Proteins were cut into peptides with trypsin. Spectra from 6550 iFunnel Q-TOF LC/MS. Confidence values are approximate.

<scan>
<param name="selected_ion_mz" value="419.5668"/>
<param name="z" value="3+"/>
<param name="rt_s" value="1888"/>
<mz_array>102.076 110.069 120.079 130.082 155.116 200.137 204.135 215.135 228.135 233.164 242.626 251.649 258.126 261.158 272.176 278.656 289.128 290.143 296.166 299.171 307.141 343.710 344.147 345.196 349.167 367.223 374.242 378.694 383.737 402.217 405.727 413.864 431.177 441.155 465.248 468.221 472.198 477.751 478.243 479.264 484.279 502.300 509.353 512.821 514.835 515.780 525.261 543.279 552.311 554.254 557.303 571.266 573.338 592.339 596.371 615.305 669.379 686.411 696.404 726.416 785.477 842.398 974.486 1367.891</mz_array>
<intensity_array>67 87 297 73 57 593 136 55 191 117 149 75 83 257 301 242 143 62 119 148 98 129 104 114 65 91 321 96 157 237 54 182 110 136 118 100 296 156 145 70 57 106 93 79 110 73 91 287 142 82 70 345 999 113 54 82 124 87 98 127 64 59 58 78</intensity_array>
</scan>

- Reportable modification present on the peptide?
  No reportable modification.

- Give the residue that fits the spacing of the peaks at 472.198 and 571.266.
  With a residue mass of 99.068, valine (V) matches the gap of 99.068.

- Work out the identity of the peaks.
  204.135 y2 | 374.242 y4 | 502.300 y5 | 251.649 y5++ | 573.338 y6 | 686.411 y7 | 343.710 y7++ | 785.477 y8 | 228.135 b2 | 472.198 b4 | 571.266 b5 | 278.656 y6-NH3++ | 669.379 y7-NH3 | 554.254 b5-NH3 | 200.137 a2 | 299.171 int. QGI

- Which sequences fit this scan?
    NIEDVIAQGIGK - 0.99

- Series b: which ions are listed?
  b2, b4 and b5.

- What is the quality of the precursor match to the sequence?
  The expected m/z is 419.5663, making the error +1.1 ppm.

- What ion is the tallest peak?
  m/z 573.338 is labelled y6, which refers to the last 6 residues (AQGIGK), charge 1+.

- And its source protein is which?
  Large ribosomal subunit protein P2 (RPLP2, P05387), residues 50 to 61.